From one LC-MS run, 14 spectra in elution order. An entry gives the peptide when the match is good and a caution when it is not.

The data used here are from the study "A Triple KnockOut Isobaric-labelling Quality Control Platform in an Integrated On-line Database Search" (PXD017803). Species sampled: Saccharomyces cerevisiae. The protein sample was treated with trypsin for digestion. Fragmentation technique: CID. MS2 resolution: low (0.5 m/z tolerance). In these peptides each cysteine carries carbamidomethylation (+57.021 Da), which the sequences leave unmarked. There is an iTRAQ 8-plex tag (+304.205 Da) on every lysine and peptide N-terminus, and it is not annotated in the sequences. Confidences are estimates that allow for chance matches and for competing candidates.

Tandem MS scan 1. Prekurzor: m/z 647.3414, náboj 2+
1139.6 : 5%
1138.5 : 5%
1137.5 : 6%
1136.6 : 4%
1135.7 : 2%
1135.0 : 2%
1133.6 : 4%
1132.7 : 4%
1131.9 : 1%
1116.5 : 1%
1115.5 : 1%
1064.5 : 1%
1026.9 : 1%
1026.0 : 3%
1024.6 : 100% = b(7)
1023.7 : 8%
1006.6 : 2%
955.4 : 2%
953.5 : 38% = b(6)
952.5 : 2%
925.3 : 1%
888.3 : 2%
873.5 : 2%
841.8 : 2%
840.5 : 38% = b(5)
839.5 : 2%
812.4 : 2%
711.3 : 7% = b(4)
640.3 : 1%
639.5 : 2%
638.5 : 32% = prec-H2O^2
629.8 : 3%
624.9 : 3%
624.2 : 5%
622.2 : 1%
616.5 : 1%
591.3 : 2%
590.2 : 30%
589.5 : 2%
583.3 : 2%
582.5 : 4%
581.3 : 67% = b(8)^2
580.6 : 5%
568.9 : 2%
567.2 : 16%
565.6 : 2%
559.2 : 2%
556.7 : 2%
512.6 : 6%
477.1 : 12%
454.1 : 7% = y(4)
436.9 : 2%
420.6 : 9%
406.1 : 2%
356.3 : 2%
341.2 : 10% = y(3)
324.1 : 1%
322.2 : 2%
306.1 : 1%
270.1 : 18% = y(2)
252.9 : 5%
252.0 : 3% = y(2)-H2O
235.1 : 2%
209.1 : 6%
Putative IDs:
1) TYAAEIAHN	secure, 99%
Modifications: only the fixed ones
Formula: C50[13C]7H88N15[15N]O18
Precursor error: +1.1 ppm
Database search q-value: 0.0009
Neutral mass: 1292.668 Da

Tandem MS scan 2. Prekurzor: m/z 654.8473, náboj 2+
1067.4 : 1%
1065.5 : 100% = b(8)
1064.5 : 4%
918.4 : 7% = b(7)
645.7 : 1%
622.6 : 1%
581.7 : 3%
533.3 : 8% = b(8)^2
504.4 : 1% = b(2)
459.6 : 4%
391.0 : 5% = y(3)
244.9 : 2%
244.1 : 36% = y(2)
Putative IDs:
1) QATGGQAFPQ	probable, 90%
Modifications: only the fixed ones
Formula: C50[13C]7H89N16[15N]O18
Precursor error: +1.8 ppm
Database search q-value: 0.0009
Neutral mass: 1307.680 Da

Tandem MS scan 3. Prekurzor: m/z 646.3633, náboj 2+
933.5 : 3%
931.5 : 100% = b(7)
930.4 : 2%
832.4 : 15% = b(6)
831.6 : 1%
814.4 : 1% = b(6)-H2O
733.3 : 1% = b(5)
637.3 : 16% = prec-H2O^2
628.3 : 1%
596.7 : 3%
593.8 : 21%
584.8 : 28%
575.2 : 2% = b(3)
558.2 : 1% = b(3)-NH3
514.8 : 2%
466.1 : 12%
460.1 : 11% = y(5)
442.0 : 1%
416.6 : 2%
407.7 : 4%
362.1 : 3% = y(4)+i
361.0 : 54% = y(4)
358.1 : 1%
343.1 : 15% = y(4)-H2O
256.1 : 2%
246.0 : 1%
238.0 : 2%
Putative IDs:
1) QAAASVVPSAS	probable, 90%
Modifications: only the fixed ones
Formula: C48[13C]7H94N15[15N]O19
Precursor error: +2.6 ppm
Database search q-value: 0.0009
Neutral mass: 1290.712 Da

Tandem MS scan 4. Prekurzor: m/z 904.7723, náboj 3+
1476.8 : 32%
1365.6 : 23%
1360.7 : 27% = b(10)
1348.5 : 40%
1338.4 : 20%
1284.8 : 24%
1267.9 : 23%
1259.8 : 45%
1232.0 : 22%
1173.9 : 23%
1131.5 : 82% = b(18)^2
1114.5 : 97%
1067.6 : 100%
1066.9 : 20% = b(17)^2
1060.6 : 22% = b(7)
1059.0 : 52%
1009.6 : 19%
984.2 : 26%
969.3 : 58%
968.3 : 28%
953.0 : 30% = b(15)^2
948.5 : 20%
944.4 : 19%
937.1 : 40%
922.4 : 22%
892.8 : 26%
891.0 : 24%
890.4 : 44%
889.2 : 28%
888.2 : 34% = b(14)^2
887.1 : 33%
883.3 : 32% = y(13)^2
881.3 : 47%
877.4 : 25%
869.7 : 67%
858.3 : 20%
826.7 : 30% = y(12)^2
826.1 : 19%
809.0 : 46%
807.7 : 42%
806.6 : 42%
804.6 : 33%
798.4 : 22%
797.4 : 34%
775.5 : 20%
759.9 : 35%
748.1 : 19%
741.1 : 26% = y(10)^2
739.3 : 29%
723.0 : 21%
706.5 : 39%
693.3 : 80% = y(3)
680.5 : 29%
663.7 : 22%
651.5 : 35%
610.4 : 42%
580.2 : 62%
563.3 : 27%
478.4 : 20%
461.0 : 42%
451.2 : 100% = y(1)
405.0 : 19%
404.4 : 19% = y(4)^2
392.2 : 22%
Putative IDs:
1) NIDIEGNGNEDGDQENNQK isolated at M+1	probable, 85%
Modifications: only the fixed ones
Formula: C95[13C]14H175N33[15N]2O45
Neutral mass: 2711.295 Da (M+1 peak)

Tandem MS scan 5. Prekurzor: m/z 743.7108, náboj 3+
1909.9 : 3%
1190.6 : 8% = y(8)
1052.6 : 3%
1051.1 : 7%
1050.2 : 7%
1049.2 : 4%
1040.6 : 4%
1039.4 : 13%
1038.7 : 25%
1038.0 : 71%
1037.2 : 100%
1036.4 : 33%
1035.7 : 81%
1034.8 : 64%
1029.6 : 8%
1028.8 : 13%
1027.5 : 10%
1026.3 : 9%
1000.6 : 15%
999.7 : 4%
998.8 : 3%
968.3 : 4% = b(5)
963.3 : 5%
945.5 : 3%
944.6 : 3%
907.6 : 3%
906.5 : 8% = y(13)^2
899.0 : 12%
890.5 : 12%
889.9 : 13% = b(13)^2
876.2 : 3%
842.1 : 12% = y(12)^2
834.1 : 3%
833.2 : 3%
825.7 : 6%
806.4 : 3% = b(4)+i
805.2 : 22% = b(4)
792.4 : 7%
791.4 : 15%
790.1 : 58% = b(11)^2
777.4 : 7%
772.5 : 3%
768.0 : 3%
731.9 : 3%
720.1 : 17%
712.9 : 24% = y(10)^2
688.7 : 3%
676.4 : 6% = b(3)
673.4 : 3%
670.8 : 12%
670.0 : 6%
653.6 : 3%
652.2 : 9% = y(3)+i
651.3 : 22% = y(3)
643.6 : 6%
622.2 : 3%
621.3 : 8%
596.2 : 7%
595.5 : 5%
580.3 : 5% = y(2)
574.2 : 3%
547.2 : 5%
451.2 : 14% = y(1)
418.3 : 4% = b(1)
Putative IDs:
1) LEEEYAPFASDAEK with a sodium ion in place of a proton (+21.982 Da); the site is not settled	uncertain, 40%
Neutral mass: 2228.111 Da

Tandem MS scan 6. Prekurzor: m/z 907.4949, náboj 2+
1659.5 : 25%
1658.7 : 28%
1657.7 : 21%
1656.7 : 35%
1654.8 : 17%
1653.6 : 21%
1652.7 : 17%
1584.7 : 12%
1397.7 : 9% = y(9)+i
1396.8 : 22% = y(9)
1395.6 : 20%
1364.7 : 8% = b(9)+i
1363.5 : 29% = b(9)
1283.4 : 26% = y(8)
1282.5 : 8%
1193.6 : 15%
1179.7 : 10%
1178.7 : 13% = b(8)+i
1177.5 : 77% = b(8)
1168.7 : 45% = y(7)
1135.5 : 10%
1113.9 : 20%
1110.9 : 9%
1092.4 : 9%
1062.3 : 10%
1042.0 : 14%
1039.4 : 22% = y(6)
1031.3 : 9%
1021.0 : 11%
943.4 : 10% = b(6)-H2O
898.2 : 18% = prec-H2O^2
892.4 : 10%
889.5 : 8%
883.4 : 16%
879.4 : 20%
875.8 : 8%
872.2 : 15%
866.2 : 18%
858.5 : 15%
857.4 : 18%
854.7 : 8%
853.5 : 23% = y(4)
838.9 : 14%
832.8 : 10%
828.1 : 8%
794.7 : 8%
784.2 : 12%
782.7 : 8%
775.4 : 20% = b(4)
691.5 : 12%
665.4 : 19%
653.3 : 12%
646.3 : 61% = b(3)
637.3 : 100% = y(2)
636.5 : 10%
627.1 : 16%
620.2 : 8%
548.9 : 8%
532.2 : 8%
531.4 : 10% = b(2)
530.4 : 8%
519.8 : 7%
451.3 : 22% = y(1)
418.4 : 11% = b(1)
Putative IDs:
1) LLDEGETDWK	secure, 99%
Modifications: only the fixed ones
Formula: C67[13C]14H128N18[15N]2O26
Precursor error: +1.8 ppm
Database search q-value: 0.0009
Neutral mass: 1812.975 Da

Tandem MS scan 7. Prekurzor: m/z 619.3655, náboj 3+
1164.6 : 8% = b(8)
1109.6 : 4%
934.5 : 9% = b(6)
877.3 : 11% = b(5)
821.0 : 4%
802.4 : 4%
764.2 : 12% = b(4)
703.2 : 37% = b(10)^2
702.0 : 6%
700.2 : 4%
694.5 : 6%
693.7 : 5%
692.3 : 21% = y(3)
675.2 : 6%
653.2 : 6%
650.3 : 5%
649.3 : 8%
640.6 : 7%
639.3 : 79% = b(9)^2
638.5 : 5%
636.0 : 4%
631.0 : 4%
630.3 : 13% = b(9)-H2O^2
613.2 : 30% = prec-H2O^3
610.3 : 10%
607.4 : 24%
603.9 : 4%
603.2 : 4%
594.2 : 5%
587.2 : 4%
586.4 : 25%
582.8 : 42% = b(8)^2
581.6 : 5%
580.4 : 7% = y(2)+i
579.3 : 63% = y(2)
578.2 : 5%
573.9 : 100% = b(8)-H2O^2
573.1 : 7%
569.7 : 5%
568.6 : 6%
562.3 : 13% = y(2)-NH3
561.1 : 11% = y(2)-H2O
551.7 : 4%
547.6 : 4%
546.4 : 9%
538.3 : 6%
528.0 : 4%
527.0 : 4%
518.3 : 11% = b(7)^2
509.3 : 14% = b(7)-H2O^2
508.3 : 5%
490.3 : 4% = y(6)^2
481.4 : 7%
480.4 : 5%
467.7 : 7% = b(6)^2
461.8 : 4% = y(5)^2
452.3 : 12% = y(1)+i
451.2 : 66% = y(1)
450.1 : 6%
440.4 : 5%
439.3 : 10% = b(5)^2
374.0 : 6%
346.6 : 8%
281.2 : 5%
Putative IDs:
1) SMLQIGTELQK	secure, 99%
Modifications: only the fixed ones
Formula: C67[13C]14H142N20[15N]2O24S
Precursor error: +2.6 ppm
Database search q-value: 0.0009
Neutral mass: 1855.075 Da

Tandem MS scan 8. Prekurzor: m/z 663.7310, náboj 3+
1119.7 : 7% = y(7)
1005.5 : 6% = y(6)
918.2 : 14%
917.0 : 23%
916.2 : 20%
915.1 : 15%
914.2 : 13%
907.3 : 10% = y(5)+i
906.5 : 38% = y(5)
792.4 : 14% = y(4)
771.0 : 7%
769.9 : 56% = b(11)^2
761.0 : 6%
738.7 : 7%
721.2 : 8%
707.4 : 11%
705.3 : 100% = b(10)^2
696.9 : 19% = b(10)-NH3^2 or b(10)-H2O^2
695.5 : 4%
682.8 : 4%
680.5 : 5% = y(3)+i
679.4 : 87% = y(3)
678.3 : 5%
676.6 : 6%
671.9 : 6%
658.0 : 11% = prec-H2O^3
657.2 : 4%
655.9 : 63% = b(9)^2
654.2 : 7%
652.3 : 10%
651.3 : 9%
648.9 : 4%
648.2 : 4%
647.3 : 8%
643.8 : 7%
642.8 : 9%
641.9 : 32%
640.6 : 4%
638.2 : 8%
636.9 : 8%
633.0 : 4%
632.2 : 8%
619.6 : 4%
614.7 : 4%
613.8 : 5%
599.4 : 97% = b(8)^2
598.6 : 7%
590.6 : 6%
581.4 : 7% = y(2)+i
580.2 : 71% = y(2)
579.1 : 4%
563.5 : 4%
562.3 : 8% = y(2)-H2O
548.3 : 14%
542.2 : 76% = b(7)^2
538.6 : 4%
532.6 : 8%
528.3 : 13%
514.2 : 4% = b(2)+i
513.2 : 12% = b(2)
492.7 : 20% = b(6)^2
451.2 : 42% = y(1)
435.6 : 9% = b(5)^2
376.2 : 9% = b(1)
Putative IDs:
1) AHFPINVNIVEK	secure, 99%
Modifications: only the fixed ones
Formula: C78[13C]14H149N23[15N]2O23
Precursor error: +2.2 ppm
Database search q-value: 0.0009
Neutral mass: 1988.171 Da

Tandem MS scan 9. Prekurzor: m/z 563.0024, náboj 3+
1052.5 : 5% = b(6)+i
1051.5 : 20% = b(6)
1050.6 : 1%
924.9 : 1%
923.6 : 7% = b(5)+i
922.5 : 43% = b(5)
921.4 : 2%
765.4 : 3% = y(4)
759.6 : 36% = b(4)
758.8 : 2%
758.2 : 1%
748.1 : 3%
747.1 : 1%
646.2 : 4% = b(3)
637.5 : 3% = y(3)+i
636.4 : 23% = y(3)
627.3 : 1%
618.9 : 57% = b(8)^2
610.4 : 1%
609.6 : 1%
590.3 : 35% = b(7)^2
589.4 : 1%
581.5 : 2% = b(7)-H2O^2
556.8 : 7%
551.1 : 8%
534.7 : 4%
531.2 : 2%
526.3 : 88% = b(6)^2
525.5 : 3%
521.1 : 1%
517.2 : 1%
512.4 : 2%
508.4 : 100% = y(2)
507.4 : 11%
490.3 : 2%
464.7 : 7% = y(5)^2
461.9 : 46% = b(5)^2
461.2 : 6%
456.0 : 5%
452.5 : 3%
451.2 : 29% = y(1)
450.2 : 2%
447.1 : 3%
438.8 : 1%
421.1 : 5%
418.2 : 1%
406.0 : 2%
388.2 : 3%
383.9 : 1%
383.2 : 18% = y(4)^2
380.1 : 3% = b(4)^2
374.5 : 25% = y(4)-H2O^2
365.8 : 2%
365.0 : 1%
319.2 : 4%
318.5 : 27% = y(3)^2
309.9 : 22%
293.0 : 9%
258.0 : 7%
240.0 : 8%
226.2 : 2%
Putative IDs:
1) ILDLYEQGK	secure, 99%
Modifications: only the fixed ones
Formula: C63[13C]14H127N17[15N]2O22
Precursor error: +2.4 ppm
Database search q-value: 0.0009
Neutral mass: 1685.985 Da

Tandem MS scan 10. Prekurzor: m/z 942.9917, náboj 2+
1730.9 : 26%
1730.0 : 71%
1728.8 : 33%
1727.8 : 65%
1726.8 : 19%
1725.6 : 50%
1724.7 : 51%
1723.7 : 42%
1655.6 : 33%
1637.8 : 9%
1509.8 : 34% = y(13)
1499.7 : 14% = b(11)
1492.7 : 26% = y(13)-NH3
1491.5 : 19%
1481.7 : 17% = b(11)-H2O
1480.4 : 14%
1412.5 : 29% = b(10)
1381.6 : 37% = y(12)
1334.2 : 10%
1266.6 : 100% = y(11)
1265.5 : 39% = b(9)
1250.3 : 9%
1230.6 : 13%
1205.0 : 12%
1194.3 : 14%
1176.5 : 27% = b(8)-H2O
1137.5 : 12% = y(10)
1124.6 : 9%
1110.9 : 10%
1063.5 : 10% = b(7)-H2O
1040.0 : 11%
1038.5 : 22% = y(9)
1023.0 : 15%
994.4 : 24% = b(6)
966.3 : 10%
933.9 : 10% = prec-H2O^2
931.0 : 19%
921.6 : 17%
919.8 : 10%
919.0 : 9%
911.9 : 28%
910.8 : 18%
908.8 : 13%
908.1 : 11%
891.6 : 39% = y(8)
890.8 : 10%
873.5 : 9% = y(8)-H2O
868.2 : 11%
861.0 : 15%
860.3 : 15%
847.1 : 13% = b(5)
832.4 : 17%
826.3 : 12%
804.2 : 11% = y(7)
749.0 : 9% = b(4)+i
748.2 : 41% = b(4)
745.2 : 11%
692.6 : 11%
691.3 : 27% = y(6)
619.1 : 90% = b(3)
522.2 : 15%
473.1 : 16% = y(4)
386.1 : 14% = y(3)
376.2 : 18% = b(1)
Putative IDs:
1) AQDEVFSLAFSPNR	secure, 99%
Modifications: only the fixed ones
Formula: C77[13C]7H129N22[15N]O26
Precursor error: +0.2 ppm
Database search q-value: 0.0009
Neutral mass: 1883.969 Da

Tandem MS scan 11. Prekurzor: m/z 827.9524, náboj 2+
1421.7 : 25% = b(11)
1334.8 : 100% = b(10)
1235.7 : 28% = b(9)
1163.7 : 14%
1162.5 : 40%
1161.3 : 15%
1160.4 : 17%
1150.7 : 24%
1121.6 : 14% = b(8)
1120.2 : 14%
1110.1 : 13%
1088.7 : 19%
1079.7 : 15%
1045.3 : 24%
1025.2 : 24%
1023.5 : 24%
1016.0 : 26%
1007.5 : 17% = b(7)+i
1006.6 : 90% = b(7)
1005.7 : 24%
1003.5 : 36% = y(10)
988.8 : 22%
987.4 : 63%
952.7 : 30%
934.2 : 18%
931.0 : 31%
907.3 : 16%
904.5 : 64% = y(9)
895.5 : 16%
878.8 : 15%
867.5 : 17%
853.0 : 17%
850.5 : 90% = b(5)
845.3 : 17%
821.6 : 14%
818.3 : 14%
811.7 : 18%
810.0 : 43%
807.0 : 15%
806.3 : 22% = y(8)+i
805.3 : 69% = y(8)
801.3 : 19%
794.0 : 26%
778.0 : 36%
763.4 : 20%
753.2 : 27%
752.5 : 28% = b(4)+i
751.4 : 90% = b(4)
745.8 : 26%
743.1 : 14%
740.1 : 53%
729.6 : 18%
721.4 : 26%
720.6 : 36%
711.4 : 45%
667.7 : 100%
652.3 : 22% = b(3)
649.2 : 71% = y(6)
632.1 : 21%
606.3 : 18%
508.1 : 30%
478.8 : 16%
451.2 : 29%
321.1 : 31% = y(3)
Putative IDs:
1) SLFVVGVDNVSSQ	secure, 99%
Modifications: only the fixed ones
Formula: C66[13C]7H119N18[15N]O24
Precursor error: +1.3 ppm
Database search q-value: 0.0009
Neutral mass: 1653.890 Da

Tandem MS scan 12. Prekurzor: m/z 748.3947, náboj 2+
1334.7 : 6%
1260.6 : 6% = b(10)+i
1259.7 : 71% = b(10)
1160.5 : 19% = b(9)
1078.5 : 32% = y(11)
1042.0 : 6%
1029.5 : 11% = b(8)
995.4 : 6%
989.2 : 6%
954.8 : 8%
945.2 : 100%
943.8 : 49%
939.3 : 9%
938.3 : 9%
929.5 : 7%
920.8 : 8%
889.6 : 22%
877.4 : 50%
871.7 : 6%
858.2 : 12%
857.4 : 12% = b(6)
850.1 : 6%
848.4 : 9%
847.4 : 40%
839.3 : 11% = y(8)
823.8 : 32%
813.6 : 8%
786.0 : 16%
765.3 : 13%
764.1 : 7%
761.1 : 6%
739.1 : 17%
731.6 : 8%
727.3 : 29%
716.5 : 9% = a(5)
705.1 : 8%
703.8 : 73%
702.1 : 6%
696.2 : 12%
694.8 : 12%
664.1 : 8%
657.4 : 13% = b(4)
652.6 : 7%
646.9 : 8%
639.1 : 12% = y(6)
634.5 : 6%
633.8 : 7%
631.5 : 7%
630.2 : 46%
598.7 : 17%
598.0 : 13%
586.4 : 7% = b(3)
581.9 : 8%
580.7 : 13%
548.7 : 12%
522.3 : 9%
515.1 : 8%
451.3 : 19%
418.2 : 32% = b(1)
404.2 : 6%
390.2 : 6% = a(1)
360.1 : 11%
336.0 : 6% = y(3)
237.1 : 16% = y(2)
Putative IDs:
1) LPAASLGDMVM[+15.9949]A	secure, 99%
Modifications: oxidation on M11
Formula: C57[13C]7H110N15[15N]O20S2
Precursor error: +1.3 ppm
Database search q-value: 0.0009
Neutral mass: 1494.775 Da

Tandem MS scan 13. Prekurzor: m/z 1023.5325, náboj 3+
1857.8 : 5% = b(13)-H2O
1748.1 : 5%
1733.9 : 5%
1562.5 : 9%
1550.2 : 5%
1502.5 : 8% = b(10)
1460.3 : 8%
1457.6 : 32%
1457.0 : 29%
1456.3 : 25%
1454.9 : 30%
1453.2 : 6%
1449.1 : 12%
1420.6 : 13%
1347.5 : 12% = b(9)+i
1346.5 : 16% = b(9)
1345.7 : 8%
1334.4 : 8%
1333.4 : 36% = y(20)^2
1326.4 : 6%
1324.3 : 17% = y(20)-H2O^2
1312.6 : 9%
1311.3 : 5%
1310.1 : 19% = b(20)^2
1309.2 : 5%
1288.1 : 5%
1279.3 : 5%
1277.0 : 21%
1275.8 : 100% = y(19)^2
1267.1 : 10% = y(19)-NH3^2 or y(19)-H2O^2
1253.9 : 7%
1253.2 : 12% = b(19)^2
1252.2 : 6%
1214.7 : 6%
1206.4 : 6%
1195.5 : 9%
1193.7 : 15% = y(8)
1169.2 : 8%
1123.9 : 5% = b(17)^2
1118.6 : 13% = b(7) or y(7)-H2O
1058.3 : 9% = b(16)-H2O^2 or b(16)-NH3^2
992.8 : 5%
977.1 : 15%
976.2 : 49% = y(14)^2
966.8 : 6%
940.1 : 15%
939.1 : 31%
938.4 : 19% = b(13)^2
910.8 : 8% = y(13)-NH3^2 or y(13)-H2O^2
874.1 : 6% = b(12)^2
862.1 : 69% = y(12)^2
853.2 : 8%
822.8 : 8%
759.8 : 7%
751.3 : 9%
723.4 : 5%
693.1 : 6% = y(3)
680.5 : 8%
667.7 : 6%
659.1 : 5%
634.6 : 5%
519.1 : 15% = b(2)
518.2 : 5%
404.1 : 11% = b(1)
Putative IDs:
1) VN[+0.9840]GQLWDLDRPFEGEANEEIK	probable, 95%
Modifications: deamidation on N2
Formula: C122[13C]14H210N34[15N]2O44
Precursor error: +1.5 ppm
Neutral mass: 3067.576 Da

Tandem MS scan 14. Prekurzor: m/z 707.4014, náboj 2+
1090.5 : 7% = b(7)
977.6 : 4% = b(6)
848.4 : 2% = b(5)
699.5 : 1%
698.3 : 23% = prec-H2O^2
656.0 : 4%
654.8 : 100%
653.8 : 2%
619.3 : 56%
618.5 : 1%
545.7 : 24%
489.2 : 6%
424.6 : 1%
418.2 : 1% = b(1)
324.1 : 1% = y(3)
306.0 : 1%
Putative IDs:
1) LSPVFELFAS	probable, 90%
Modifications: only the fixed ones
Formula: C61[13C]7H104N13[15N]O18
Precursor error: +1.7 ppm
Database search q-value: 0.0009
Neutral mass: 1412.788 Da